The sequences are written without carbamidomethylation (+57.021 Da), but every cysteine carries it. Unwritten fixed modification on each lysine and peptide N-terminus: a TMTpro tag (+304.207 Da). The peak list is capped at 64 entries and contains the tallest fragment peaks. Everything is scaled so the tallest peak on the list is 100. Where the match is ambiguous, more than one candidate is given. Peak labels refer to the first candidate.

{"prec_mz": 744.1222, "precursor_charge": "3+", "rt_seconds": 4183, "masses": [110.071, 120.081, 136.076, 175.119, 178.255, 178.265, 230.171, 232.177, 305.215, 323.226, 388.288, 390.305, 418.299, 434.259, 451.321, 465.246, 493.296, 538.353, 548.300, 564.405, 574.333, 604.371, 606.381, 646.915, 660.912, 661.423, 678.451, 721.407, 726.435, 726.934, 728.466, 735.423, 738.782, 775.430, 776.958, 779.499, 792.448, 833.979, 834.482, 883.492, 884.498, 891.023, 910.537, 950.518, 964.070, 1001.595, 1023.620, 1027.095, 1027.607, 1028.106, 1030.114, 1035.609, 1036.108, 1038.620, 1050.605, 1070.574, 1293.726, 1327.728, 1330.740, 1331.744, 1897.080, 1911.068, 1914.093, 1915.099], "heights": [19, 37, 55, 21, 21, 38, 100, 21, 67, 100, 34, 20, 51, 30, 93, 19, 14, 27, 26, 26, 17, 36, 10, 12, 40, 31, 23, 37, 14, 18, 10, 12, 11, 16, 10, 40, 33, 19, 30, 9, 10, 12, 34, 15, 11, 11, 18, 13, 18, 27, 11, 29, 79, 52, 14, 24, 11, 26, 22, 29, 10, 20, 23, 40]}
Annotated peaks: 451.32 y1 | 305.22 cleaved tag | 660.91 b6^2 | 779.50 y4 | 604.37 b5^2 | 910.54 y5 | 661.42 y3-NH3 | 434.26 b1 | 834.48 b9^2 iso1 | 548.30 b2 | 564.41 y2 | 678.45 y3 | 833.98 b9^2 | 1023.62 y6 | 726.93 b7^2 iso1 | 775.43 b4 | 726.44 b7^2 | 776.96 b8^2 | 728.47 y7^2
Ranking: {"ENLNKLMTNLK": "99%"}
Mods: only the fixed ones
Molecular formula: C80[13C]21H175N19[15N]6O27S
Calculated monoisotopic mass: 2229.3337 Da
Share of listed intensity explained: 32%
Neutral mass: 2229.345 Da
Stretches of unproven order: L3-N4

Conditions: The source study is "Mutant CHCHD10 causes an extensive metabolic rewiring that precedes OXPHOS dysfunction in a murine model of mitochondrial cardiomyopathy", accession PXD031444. Material from Mus musculus was analysed. Sample details: material: heart. The enzyme used for digestion was trypsin. Fragmentation by HCD; spectra measured on Orbitrap Fusion Lumos.